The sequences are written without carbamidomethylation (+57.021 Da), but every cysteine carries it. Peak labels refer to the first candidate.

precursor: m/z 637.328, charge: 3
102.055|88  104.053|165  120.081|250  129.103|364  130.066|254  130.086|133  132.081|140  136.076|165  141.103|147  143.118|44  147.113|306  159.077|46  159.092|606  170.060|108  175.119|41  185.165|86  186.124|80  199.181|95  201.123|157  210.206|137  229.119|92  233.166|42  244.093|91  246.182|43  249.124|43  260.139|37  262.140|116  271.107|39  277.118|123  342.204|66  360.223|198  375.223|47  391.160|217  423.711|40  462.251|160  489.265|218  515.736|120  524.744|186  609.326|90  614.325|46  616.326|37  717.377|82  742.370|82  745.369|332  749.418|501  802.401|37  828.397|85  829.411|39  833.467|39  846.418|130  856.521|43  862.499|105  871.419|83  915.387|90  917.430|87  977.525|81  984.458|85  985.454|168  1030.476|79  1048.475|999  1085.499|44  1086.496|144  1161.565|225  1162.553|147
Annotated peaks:
147.113,y(1) +K
246.182,y(2) +V
360.223,y(3) +N
489.265,y(4) +E
749.418,y(6) +IF
862.499,y(7) +L
977.525,y(8) +D
616.326,b(6)
745.369,b(7) +E
846.418,b(8) +T
423.711,b(8)(2+)
1048.475,b(10) +SD
524.744,b(10)(2+)
1161.565,b(11) +L
129.103,y(1)-H2O
130.086,y(1)-NH3
828.397,b(8)-H2O
1030.476,b(10)-H2O
515.736,b(10)-H2O(2+)
717.377,a(7)
159.077,internal GT
201.123,internal DL-CO
229.119,internal DL
244.093,internal EN
249.124,internal FE-CO
277.118,internal FE
342.204,internal DLI
391.160,internal FEN
102.055,immonium E
104.053,immonium M
120.081,immonium F
First choice: MGIRGTETSDLIFENVK - 99%
Calculated mass: 1908.9615 Da | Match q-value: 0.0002 | Neutral mass: 1908.962 Da | Order taken from the database: M1-T6, I12-F13

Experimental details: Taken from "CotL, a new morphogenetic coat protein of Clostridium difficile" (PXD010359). Sample species: Clostridioides difficile 630. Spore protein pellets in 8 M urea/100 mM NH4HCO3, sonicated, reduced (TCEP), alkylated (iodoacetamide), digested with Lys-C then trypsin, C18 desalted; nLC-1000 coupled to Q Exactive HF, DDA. Conditions of this sample: strain: 630; material: spores; extract: total spore proteins, urea 8 M. The protease used was trypsin. How were the spectra acquired? On Q Exactive HF, using HCD.